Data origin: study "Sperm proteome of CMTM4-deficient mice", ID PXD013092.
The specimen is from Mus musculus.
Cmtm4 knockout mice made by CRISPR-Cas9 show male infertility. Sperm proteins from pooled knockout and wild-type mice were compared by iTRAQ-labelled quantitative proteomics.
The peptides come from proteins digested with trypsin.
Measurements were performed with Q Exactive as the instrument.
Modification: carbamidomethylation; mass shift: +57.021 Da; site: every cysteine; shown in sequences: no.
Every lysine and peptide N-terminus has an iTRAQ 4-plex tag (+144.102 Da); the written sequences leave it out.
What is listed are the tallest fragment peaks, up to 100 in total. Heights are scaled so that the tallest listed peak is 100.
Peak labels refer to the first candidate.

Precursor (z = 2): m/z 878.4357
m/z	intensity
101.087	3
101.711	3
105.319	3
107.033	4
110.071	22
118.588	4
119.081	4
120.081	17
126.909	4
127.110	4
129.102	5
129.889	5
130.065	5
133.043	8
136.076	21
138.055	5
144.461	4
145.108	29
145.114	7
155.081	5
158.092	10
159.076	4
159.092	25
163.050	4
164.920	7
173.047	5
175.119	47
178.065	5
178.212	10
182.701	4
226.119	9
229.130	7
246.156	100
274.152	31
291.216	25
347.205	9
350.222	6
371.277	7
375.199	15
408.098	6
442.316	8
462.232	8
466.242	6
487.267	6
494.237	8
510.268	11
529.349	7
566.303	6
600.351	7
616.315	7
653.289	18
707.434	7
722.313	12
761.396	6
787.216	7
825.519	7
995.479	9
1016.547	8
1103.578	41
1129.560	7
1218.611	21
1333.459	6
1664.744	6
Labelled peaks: {"175.119": "y1 +R", "246.156": "y2 +A", "462.232": "y4 +TD", "761.396": "y6 +WL", "1016.547": "y9 +LAA", "1103.578": "y10 +S", "1218.611": "y11 +N[+0.9840]", "274.152": "b1 +E", "375.199": "b2 +T", "653.289": "b4 +YN[+0.9840]", "995.479": "b8", "158.092": "y1-NH3", "229.130": "y2-NH3", "722.313": "b5-H2O", "347.205": "a2", "510.268": "a3", "136.076": "Y immonium", "159.092": "W immonium", "145.108": "intact tag"}
Peptide: ETYN[+0.9840]SLAAWLTDAR
P(correct): 99%
Competing matches: none
Monoisotopic mass: 1754.8597 Da
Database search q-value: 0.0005
From protein: Ras-related protein Rab-4B (Rab4b, Q91ZR1)
Residues: 94-107
Taxon: Mus musculus
Neutral mass: 1754.857 Da
Residues the ladder does not order: L6-A8, W9-L10, T11-D12